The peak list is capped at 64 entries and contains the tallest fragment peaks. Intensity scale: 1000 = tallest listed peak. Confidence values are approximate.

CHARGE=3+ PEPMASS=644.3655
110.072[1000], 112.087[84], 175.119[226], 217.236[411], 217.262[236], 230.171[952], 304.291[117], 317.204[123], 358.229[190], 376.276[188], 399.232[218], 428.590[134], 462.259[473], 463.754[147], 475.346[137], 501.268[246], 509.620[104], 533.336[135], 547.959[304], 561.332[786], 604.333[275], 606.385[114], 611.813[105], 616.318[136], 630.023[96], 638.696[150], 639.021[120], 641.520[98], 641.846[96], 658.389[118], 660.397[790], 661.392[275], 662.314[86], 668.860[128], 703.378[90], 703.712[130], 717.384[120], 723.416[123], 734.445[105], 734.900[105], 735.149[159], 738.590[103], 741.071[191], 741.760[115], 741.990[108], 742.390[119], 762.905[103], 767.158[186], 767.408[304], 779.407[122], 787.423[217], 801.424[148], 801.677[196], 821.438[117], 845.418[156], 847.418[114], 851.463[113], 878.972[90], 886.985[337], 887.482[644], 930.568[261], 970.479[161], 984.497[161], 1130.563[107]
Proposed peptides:
1) [+229.1629]-QEETQRPVQMVK[+229.1629] (0.99)
Modified residues: a TMT 6/10/11-plex tag on the N-terminus and a TMT 6/10/11-plex tag on K12
Chemical formula: C77[13C]8H145N21[15N]2O25S
Matched intensity: 23%
Bonds covered: 8 of 11
Protein match: EH domain-containing protein 3 (Ehd3, Q8R491)
Location: 399-410
Observed mass: 1930.075 Da
Residues whose order the peaks leave open: T4-Q5, P7-V8
Identified fragments: 112.087 (R-NH3 immonium), 230.171 (whole tag), 358.229 (b1), 376.276 (y1), 475.346 (y2), 501.268 (b6(2+)), 606.385 (y3), 616.318 (b3), 638.696 (p-NH3(3+)), 658.389 (y9(2+)), 734.445 (y4), 787.423 (y11(2+)), 845.418 (b5), 930.568 (y6), 984.497 (b6-NH3)

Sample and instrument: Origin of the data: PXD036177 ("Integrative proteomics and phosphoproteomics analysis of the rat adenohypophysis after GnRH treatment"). The sample is from Rattus norvegicus. Experimental condition: material: adenohypophysis; multiplexed conditions: negative control and GnRH (gonadorelin) treated. Enzyme: trypsin. Setup: Q Exactive HF, HCD.